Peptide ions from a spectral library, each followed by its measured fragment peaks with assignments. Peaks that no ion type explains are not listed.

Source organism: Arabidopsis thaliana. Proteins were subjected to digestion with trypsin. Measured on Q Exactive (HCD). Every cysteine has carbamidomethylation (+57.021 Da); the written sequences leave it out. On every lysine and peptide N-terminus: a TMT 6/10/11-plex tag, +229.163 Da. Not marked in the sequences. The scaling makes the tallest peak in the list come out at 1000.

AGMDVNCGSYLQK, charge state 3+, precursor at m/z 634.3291
<peaks>
133.04;133 (immonium C(cam))
136.08;644 (immonium Y)
230.17;652 (cleaved tag)
358.22;66 (b2)
376.27;888 (y1)
486.32;68 (y2-H2O)
487.31;312 (y2-NH3)
489.27;83 (b3)
504.33;1000 (y2)
600.39;69 (y3-NH3)
604.29;962 (b4)
617.42;570 (y3)
703.36;441 (b5)
780.48;294 (y4)
789.41;78 (a6)
817.41;431 (b6)
867.51;162 (y5)
924.53;173 (y6)
977.44;80 (b7)
1034.46;83 (b8)
1103.48;260 (b9-H2O)
1121.50;127 (b9)
1284.55;67 (b10)
</peaks>
Probability correct: 99%